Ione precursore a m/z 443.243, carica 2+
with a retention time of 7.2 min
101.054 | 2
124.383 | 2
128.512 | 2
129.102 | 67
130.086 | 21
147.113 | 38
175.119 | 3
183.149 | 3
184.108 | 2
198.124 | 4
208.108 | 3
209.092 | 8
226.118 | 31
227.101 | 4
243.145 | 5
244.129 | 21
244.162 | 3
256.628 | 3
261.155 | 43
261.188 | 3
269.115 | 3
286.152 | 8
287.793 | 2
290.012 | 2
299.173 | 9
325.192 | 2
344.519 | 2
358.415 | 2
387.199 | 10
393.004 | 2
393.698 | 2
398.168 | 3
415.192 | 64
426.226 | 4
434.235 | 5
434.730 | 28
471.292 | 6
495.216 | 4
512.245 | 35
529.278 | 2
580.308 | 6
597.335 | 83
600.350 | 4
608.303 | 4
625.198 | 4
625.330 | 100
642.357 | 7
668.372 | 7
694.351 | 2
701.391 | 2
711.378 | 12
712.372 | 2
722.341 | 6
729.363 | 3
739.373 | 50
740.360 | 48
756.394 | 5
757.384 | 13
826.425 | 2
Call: REEPINK, high, 99%
Mods: none | Formula: C37H64N12O13 | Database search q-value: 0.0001 | Protein's organism: Akkermansia muciniphila | Measured neutral mass: 884.471 Da | Residues whose order the peaks leave open: R1-E2
Fragment annotation: 129.102 is y1-18; 130.086 is y1-17; 147.113 is y1; 209.092 is EP-18 internal; 227.101 is EP internal; 243.145 is y2-18; 244.129 is y2-17; 256.628 is b4^2; 261.155 is y2; 286.152 is b2; 387.199 is a3; 398.168 is b3-17; 415.192 is b3; 434.235 is parent-18^2; 434.730 is parent-17^2; 471.292 is y4; 495.216 is b4-17; 512.245 is b4; 597.335 is a5; 608.303 is b5-17; 625.330 is b5; 711.378 is a6; 722.341 is b6-17; 739.373 is b6

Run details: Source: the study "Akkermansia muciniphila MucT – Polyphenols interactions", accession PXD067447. The sample analysed here came from Akkermansia muciniphila ATCC BAA-835. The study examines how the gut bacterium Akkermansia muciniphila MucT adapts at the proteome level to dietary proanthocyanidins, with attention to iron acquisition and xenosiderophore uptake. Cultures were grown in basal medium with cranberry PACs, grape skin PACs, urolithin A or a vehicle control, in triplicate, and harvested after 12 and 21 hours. Proteins were subjected to digestion with trypsin. Instrument: Orbitrap Exploris 480, HCD.